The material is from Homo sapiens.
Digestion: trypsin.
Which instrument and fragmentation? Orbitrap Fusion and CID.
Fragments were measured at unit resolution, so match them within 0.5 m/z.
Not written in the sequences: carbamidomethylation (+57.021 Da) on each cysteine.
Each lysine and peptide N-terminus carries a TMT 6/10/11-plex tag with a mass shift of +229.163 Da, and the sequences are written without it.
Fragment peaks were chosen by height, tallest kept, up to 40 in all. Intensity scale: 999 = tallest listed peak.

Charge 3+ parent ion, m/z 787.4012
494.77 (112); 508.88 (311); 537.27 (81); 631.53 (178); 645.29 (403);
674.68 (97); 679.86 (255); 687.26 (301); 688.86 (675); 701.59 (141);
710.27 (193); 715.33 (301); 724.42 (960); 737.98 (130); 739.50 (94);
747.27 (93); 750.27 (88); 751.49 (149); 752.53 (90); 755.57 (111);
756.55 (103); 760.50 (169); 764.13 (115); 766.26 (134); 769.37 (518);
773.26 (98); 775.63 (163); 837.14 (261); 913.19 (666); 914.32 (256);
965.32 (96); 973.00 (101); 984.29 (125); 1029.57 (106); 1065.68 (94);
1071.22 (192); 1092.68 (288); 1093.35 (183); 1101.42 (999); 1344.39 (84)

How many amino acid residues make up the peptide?
It has 18 residues.

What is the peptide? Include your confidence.
GEKNEGSESAPEGQAQQR
Confidence in the match: confident, 99%

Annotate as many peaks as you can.
y6+ = 687.26, y8+ +PE = 913.19, y9+ +A = 984.29, y10+ +S = 1071.22, y13+ +GSE = 1344.39, y16++ +KNE = 973.00, b3+ +GEK = 773.26, b5++ +NE = 508.88, b6++ +G = 537.27, b8++ +SE = 645.29, b9++ +S = 688.86, b10++ +A = 724.42, b12++ +PE = 837.14, b15++ +GQA = 965.32, b16++ +Q = 1029.57, b17++ +Q = 1093.35, b9-H2O++ = 679.86, b10-H2O++ = 715.33, y8+ iso1 = 914.32

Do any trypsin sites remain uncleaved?
1: after K3.

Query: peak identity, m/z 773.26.
The annotation at m/z 773.26 is b3+, which stands for the first 3 residues (GEK), charge 1+.

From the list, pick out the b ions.
b3, b5, b6, b8, b9, b10, b12, b15, b16 and b17.